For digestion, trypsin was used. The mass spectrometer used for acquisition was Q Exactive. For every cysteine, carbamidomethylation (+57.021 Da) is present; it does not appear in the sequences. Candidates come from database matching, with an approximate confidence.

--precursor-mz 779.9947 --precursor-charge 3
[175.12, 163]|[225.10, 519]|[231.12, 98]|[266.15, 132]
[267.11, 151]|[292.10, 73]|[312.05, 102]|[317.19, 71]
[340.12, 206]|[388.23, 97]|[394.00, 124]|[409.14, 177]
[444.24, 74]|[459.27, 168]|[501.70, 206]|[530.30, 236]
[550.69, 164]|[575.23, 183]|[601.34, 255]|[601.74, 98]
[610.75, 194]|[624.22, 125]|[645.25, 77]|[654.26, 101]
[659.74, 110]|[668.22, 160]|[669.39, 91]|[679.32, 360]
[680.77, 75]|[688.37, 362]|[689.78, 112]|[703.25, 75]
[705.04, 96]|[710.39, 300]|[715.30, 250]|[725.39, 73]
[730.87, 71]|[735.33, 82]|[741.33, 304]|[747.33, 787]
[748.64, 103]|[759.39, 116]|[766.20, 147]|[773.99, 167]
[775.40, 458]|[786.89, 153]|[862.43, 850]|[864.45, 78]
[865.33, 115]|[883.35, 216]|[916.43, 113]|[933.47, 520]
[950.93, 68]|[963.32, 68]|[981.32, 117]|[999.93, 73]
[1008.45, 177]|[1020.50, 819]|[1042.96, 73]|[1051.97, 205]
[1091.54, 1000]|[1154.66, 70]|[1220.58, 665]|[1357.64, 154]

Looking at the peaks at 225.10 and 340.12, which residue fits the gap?
The difference is 115.02, which corresponds to aspartate (D), residue mass 115.03.

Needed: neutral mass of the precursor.
Evaluating 3 × (m/z − 1.00728) gives 2336.962 Da.

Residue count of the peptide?
The peptide is 24 residues long.

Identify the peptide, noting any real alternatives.
HSDS(+79.97)GSDSKHEASASSSAAAAAAR
Assignment confidence: 90%
Alternatives: HSDSGS(+79.97)DSKHEASASSSAAAAAAR (prob. 5%)
The peaks do not settle the modification site.

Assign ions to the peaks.
175.12: y_1 | 317.19: y_3 | 388.23: y_4 | 459.27: y_5 | 530.30: y_6 | 601.34: y_7 | 688.37: y_8 | 775.40: y_9 | 862.43: y_10 | 933.47: y_11 | 1020.50: y_12 | 1091.54: y_13 | 1220.58: y_14 | 1357.64: y_15 | 679.32: y_15++ | 786.89: y_17++ | 916.43: y_20++ | 999.93: y_21++ | 225.10: b_2 | 340.12: b_3 | 766.20: b_7 | 981.32: b_9 | 624.22: b_11++ | 659.74: b_12++ | 703.25: b_13++ | 950.93: y_21-H3PO4++ | 1008.45: y_22-H3PO4++ | 1051.97: y_23-H3PO4++ | 409.14: b_4-H3PO4 | 668.22: b_7-H3PO4 | 883.35: b_9-H3PO4 | 963.32: b_9-H2O | 550.69: b_10-H2O++ | 575.23: b_11-H3PO4++ | 610.75: b_12-H3PO4++ | 654.26: b_13-H3PO4++ | 689.78: b_14-H3PO4++ | 747.33: precursor-H3PO4+++ | 773.99: precursor-H2O+++ | 267.11: int. HE